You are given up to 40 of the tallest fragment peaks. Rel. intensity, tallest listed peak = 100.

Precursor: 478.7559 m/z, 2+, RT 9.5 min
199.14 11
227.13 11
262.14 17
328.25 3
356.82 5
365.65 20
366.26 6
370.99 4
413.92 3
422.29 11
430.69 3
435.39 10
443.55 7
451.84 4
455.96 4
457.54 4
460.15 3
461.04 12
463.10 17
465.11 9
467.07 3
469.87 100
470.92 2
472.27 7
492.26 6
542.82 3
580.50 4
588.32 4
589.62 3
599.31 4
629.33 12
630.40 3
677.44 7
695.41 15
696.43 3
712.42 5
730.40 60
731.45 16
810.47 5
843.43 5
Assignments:
  262.14 y2
  492.26 y4
  629.33 y5
  730.40 y6
  365.65 y6^2+
  843.43 y7
  422.29 y7^2+
  227.13 b2
  328.25 b3
  695.41 b6
  810.47 b7
  712.42 y6-H2O
  677.44 b6-H2O
  199.14 a2
  469.87 p-H2O^2+
  630.40 y5 isotope
  696.43 b6 isotope
  731.45 y6 isotope
Leading candidate: ILTHTEDK
Conf.: secure, 99%
Modifications: none
Formula: C41H69N11O15
Theoretical neutral mass: 955.4975 Da
Precursor mass error: -0.2 ppm
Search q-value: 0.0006
Protein: ATP-dependent Clp protease proteolytic subunit (clpP, P80244)
Organism: Bacillus subtilis
Observed mass: 955.497 Da
Order not fixed by the main ion series: T5-E6

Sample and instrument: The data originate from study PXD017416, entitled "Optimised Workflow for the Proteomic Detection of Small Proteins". The origin of the sample is Bacillus subtilis subsp. subtilis str. 168. Conditions of this sample: strain: 168 trp+; material: cells (intracellular proteins); extract: Lys-C digest; method: LTQ Orbitrap Elite, CID. Fragmentation mode: CID. Fragment m/z values are accurate only to about 0.5.